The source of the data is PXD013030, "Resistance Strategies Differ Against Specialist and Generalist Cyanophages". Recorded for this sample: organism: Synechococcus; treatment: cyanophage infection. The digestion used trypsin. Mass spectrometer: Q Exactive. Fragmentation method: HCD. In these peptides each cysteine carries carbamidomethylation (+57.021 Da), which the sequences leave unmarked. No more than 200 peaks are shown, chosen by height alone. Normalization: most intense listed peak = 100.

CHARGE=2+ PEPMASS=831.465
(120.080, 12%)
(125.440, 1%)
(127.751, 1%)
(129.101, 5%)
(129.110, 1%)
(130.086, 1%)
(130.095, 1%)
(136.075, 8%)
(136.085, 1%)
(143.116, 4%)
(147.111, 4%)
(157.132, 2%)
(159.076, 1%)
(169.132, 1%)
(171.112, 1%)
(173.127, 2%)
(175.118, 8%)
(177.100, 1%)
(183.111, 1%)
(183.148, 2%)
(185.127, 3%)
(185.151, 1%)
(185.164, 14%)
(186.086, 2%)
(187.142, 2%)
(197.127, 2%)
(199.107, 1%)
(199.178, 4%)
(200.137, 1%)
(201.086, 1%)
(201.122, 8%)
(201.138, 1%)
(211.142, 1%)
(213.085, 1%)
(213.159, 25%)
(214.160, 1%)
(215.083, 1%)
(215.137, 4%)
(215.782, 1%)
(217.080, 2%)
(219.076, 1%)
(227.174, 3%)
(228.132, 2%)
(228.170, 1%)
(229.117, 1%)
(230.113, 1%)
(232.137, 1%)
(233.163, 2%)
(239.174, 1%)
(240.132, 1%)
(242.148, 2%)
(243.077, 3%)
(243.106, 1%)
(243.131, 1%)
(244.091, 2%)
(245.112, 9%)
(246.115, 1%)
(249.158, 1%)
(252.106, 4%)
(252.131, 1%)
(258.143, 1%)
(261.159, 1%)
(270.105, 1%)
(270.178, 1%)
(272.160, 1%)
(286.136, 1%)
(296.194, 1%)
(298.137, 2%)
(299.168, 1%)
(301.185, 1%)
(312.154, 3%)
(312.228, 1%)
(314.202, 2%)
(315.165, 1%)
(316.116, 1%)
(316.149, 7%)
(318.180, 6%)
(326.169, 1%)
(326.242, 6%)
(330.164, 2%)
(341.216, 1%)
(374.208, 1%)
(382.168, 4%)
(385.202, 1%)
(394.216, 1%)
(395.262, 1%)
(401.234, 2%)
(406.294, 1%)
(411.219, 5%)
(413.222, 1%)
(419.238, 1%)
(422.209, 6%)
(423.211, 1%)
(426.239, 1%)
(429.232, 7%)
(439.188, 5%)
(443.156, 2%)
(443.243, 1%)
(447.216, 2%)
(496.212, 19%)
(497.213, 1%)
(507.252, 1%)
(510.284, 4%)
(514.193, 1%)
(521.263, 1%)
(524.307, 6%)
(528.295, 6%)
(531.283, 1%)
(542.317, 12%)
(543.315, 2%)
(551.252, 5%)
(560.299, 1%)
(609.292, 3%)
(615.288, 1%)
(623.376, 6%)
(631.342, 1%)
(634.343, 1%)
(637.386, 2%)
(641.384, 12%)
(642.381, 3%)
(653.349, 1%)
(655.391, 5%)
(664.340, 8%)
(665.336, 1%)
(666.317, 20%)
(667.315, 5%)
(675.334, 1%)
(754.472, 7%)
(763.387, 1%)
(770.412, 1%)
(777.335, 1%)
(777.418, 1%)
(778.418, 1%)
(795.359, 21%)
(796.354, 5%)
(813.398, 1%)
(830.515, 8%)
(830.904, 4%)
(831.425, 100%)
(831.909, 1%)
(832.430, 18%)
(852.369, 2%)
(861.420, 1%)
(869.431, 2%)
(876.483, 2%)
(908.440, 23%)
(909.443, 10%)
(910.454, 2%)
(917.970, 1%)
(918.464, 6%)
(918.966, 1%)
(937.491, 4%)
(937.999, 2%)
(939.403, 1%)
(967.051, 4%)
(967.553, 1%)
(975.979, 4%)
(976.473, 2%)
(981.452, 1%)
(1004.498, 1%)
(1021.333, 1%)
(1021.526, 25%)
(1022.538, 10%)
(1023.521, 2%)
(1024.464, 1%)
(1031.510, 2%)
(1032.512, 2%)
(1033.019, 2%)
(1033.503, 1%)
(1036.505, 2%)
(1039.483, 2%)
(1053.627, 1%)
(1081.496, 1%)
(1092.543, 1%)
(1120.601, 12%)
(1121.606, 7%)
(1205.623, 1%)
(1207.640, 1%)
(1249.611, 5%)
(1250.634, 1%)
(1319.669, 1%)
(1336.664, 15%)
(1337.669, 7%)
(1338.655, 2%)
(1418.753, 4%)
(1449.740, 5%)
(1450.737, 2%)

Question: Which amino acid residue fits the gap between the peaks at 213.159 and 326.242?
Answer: The interval measures 113.083 and matches leucine or isoleucine (L/I), residue mass 113.084.

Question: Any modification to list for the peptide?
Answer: None.

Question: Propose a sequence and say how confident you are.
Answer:
- VLISEVLIEGIGGHPE, 90%

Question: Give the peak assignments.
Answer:
y2	245.112
y3	382.168
y4	439.188
y5	496.212
y6	609.292
y7	666.317
y8	795.359
y9	908.440
y10	1021.526
y11	1120.601
y13	1336.664
y14	1449.740
b2	213.159
b3	326.242
b5	542.317
b6	641.384
b7	754.472
b10	1053.627
b4-18	395.262
b5-18	524.307
b6-18	623.376
a2	185.164
internal GI-28	143.116
internal GI	171.112
internal IS-28	173.127
internal IS-18	183.111
internal LI-28	199.178
internal IS	201.122
internal IE-28	215.137
internal SE	217.080
internal LI	227.174
internal GIG	228.132
internal EV	229.117
internal IE	243.131
internal GGH	252.106
internal SEV-18	298.137
internal ISE-18	312.154
internal SEV	316.149
internal ISE	330.164
internal ISEV	429.232
b2 M+1	214.160
y2 M+1	246.115
y5 M+1	497.213
b5 M+1	543.315
y7 M+1	667.315
y9 M+1	909.443
y9 M+2	910.454
y10 M+1	1022.538
y11 M+1	1121.606
y13 M+1	1337.669
y14 M+1	1450.737

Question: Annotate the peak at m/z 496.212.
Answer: The peak at m/z 496.212 comes from y5, that is, the last 5 residues (GGHPE), charge 1+.